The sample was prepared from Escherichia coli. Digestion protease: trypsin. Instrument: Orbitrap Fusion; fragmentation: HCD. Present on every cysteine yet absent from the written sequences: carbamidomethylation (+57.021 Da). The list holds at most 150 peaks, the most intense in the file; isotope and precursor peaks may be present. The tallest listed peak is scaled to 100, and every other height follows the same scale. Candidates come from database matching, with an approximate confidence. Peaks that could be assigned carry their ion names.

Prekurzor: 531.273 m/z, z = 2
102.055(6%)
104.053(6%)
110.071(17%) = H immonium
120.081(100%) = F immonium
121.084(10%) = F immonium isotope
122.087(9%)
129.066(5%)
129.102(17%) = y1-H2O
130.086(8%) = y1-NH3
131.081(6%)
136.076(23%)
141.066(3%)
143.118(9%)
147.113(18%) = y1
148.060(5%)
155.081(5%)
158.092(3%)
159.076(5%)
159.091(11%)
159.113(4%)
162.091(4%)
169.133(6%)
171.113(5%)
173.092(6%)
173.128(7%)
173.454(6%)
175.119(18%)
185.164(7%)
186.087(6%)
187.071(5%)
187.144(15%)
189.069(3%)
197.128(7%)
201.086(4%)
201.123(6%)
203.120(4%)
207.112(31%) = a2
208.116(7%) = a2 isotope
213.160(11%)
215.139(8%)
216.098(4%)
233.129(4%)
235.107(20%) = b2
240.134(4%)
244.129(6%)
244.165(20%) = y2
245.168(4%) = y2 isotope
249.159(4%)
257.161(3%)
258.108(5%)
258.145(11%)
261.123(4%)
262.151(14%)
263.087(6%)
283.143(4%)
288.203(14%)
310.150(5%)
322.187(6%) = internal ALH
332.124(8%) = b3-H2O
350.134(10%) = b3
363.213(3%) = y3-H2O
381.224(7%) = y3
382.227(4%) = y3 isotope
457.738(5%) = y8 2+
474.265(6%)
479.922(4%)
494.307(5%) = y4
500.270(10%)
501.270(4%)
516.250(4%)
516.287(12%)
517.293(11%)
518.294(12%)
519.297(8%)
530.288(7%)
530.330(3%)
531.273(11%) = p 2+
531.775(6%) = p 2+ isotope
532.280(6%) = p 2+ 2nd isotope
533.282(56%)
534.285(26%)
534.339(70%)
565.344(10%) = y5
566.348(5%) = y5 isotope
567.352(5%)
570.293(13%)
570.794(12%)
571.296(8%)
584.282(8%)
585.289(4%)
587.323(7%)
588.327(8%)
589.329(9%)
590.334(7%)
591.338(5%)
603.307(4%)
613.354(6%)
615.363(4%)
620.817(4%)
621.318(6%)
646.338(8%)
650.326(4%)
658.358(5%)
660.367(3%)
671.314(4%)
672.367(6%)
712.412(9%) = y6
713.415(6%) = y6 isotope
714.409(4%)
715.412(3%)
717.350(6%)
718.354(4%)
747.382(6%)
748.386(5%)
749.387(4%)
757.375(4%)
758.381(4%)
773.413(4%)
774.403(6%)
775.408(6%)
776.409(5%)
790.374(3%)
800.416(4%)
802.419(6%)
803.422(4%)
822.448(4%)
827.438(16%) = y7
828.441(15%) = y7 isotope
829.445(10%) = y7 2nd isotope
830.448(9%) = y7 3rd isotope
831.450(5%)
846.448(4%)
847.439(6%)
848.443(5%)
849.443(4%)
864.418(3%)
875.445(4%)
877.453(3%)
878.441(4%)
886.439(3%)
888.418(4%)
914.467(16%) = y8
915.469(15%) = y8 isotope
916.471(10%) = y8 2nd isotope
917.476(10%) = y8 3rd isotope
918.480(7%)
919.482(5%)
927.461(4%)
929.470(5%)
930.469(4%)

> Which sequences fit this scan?
FSDFALHPK (99%)
Likely co-fragmented peptide: KEELLTTQEELQK (3+), giving b2 258.145, b4 500.270, y4 517.293, b5 613.354, y5 646.338, y6 774.403, y7 875.445